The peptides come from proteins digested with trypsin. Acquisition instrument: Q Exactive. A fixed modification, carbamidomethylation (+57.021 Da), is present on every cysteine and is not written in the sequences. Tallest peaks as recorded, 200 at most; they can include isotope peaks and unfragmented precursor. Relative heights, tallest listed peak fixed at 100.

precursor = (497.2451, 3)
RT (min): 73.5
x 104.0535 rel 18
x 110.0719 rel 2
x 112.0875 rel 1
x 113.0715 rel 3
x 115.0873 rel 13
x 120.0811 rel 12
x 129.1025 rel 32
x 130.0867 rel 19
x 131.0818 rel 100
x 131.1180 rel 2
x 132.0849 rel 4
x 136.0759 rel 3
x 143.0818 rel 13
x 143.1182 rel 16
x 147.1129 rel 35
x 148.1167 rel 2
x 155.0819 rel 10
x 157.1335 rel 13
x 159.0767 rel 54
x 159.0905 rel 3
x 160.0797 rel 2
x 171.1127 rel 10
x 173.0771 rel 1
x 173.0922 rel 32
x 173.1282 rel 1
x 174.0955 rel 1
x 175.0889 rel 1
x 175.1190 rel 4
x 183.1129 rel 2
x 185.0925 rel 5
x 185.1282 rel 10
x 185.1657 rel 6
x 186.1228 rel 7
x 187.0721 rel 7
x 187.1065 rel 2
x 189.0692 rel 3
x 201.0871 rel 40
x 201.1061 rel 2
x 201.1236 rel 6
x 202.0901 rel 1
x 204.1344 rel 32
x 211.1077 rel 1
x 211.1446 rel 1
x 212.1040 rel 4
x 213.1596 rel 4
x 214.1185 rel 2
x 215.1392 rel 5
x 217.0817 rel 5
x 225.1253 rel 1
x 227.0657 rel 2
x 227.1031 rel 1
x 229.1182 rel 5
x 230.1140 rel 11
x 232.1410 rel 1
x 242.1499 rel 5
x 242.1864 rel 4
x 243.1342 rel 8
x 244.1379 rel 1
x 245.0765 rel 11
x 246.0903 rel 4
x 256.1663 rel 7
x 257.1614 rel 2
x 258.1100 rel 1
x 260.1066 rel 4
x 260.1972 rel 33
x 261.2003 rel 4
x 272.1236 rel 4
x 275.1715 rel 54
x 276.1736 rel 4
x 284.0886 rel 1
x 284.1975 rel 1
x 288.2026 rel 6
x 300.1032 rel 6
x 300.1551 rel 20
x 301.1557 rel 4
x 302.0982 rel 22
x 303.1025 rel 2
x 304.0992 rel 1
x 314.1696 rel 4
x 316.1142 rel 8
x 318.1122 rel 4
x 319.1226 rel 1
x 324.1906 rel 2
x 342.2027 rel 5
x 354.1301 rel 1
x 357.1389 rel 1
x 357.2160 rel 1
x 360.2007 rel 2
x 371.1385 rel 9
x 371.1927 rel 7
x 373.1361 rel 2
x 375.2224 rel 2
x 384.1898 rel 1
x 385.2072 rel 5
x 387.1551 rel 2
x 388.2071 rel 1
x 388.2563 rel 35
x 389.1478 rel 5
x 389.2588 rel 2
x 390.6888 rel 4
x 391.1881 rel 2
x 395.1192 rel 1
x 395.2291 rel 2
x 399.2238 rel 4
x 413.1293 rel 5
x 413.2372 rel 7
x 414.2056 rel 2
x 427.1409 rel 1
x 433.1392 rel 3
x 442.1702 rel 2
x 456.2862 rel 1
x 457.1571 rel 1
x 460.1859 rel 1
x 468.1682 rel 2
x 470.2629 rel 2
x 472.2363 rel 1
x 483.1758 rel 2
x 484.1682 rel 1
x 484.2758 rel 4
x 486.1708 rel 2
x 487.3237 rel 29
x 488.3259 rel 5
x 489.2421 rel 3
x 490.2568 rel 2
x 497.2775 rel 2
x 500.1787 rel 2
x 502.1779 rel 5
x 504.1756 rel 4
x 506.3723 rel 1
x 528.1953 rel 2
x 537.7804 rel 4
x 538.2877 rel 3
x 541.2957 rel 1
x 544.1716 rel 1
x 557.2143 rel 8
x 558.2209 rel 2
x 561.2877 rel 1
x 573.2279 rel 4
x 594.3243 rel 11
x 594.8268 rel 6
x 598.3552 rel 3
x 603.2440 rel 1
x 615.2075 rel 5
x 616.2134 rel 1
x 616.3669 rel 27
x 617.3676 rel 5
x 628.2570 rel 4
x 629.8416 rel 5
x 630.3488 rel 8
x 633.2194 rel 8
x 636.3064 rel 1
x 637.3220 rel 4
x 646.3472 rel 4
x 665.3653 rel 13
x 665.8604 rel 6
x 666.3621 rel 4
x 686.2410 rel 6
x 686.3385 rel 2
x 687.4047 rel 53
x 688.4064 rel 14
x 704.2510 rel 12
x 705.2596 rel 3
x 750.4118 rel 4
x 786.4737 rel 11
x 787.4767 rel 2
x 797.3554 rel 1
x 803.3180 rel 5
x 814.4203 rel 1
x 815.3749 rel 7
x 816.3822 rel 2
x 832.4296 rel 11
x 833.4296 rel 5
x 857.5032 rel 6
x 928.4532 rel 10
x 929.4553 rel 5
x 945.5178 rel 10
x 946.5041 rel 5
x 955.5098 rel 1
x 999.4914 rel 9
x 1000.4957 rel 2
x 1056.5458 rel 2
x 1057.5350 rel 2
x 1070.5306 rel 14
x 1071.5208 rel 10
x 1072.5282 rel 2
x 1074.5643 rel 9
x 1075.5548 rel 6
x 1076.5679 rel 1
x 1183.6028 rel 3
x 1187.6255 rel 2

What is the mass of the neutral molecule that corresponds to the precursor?
It is 1488.713 Da, since (m/z − 1.00728) × 3 gives that value.

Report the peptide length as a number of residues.
Number of residues: 15.

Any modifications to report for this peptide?
No, there is none to report.

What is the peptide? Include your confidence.
1) AEDEGMAVAEVIAGK [confident, 99%]

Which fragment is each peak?
104.0535 (Imm-M) | 129.1025 (y1-H2O) | 130.0867 (y1-NH3) | 147.1129 (y1) | 148.1167 (y1 iso1) | 173.0922 (a2) | 174.0955 (a2 iso1) | 186.1228 (y2-H2O) | 187.1065 (y2-NH3) | 201.0871 (b2) | 202.0901 (b2 iso1) | 204.1344 (y2) | 242.1499 (internal AVA) | 257.1614 (y3-H2O) | 260.1066 (internal GMA) | 275.1715 (y3) | 276.1736 (y3 iso1) | 284.0886 (internal DEG-H2O) | 284.1975 (internal VIA) | 300.1032 (internal EGM-H2O) | 300.1551 (internal VAE) | 301.1557 (internal VAE iso1) | 302.0982 (internal DEG) | 303.1025 (internal DEG iso1) | 316.1142 (b3) | 318.1122 (internal EGM) | 324.1906 (internal EVI-H2O) | 342.2027 (internal EVI) | 371.1927 (internal AVAE) | 388.2563 (y4) | 389.1478 (internal EGMA) | 389.2588 (y4 iso1) | 399.2238 (internal VAEV) | 413.2372 (internal AEVI) | 433.1392 (internal DEGM) | 484.1682 (b5-H2O) | 487.3237 (y5) | 488.3259 (y5 iso1) | 502.1779 (b5) | 598.3552 (y6-H2O) | 615.2075 (b6-H2O) | 616.2134 (b6-H2O iso1) | 616.3669 (y6) | 617.3676 (y6 iso1) | 633.2194 (b6) | 686.2410 (b7-H2O) | 687.4047 (y7) | 688.4064 (y7 iso1) | 704.2510 (b7) | 705.2596 (b7 iso1) | 786.4737 (y8) | 787.4767 (y8 iso1) | 803.3180 (b8) | 857.5032 (y9)

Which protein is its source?
Dihydrolipoyl dehydrogenase (Pden_0551, A1AZG9), residues 322 to 336.

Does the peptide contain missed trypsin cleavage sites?
Zero.

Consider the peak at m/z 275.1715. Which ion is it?
m/z 275.1715, ion y3, the last 3 residues (AGK), charge 1+.